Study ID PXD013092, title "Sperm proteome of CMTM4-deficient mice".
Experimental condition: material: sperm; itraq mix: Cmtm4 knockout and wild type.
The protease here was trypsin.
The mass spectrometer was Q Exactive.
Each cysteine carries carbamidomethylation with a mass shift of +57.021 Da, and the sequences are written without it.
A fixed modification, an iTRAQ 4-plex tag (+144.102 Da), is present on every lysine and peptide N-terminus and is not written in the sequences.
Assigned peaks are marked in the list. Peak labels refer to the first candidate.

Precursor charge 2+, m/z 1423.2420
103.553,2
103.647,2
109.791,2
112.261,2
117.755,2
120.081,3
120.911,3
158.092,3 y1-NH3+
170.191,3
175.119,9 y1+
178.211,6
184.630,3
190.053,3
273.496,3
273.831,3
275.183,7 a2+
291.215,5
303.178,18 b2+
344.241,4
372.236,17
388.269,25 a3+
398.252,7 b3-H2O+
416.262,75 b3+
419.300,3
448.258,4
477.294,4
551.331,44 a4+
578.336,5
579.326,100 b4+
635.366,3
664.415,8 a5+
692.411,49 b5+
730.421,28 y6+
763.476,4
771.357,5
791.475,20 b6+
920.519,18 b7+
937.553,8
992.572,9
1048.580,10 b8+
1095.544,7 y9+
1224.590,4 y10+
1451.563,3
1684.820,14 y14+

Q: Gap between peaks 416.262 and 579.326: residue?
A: Peak-to-peak difference 163.064; matches tyrosine (Y), residue mass 163.063.

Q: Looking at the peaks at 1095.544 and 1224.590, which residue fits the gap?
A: The difference is 129.046, which corresponds to glutamate (E), residue mass 129.043.

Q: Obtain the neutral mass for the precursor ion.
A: (m/z − 1.00728) × 2 = 2844.469 Da.

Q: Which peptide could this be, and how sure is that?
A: GTLYIVEQIPTYVEYSDQTNVLR
Estimated confidence: confident, 99%

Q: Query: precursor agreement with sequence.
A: The mass error is +1.0 ppm, as the calculated m/z is 1423.2406.

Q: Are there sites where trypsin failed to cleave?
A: No site was missed.

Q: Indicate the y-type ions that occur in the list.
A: y1, y6, y9, y10 and y14.

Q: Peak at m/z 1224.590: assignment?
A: The peak at m/z 1224.590 comes from y10+, that is, the last 10 residues (EYSDQTNVLR), charge 1+.